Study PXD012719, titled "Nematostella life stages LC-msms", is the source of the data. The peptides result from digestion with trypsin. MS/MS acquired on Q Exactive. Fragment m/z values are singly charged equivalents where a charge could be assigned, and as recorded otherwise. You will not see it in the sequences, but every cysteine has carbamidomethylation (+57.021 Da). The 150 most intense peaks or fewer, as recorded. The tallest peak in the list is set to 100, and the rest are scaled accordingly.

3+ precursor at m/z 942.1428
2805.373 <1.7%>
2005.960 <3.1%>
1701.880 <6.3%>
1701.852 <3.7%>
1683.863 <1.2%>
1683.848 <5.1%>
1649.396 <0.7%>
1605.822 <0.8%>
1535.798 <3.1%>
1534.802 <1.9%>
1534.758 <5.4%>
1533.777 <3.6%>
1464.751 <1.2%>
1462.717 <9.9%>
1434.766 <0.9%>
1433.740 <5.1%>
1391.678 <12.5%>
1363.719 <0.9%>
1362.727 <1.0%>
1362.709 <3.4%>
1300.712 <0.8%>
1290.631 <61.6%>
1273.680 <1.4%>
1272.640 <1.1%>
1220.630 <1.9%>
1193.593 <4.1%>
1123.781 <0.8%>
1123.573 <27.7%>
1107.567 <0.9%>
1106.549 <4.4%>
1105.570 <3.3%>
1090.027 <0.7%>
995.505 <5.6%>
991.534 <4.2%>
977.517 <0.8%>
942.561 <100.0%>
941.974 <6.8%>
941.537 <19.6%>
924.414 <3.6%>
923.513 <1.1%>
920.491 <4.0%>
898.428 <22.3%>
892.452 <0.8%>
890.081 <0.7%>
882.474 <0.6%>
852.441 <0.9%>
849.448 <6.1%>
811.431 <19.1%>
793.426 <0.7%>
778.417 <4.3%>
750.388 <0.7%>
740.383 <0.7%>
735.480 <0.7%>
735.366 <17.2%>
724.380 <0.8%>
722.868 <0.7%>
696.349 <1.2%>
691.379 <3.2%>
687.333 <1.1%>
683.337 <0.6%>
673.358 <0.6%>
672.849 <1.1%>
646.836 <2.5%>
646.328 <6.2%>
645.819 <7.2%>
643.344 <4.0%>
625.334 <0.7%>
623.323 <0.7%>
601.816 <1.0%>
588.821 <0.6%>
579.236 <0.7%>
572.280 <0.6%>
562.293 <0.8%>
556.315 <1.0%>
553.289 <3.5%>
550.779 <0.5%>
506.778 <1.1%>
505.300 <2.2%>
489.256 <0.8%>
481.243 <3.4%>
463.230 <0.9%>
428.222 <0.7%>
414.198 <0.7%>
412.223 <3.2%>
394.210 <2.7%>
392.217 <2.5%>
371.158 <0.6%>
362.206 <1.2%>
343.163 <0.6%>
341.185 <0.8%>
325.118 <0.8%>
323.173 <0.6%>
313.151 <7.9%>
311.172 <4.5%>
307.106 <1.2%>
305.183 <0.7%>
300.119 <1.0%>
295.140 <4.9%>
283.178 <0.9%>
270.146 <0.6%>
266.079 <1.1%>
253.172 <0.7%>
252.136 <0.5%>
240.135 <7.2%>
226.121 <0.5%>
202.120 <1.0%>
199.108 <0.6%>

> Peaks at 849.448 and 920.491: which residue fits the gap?
The spacing comes out at 71.043. That corresponds to alanine (A), residue mass 71.037.

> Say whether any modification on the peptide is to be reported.
No, nothing to report.

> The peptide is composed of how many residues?
Number of residues: 30.

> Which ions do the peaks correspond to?
m/z 305.183: y3 +SAK
m/z 392.217: y4 +S
m/z 505.300: y5 +L
m/z 691.379: y6 +W
m/z 778.417: y7 +S
m/z 849.448: y8 +A
m/z 920.491: y9 +A
m/z 991.534: y10 +A
m/z 1106.549: y11 +D
m/z 1193.593: y12 +S
m/z 1290.631: y13 +P
m/z 645.819: y13(2+)
m/z 1391.678: y14 +T
m/z 696.349: y14(2+)
m/z 1462.717: y15 +A
m/z 1533.777: y16 +A
m/z 1701.852: y18 +PA
m/z 556.315: b6
m/z 643.344: b7 +S
m/z 740.383: b8 +P
m/z 811.431: b9 +A
m/z 995.505: b11 +PS
m/z 1123.573: b12 +Q
m/z 562.293: b12(2+)
m/z 1220.630: b13 +P
m/z 1362.709: b15 +AA
m/z 1433.740: b16 +A
m/z 1534.802: b17 +T
m/z 1272.640: y13-18
m/z 687.333: y14-18(2+)
m/z 722.868: y15-18(2+)
m/z 1683.848: y18-18
m/z 270.146: b6-17(2+)
m/z 625.334: b7-18
m/z 793.426: b9-18
m/z 977.517: b11-18
m/z 489.256: b11-18(2+)
m/z 1105.570: b12-18
m/z 553.289: b12-18(2+)
m/z 601.816: b13-18(2+)
m/z 1273.680: b14-18
m/z 672.849: b15-18(2+)
m/z 199.108: int(TP)
m/z 226.121: int(QP)
m/z 240.135: int(PAA)
m/z 295.140: int(PSQ-18)
m/z 300.119: int(PSD)
m/z 311.172: int(PAAA)
m/z 313.151: int(PSQ)
m/z 341.185: int(PATA)
m/z 343.163: int(ASSP)
m/z 371.158: int(PSDA)
m/z 412.223: int(PAAAT)
m/z 481.243: int(PAPSQ)
m/z 1363.719: b15 M+1
m/z 1535.798: b17 M+1

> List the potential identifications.
KPATASSPAPSQPAAATPSDAAASWLSSAK - confident

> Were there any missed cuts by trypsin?
No missed cleavages.

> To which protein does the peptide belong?
Cilia- and flagella-associated protein 36 (NEMVEDRAFT_v1g212454, A7SHQ3), residues 272 to 301.

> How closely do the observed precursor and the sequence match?
Computed m/z 942.1419, giving +0.9 ppm error.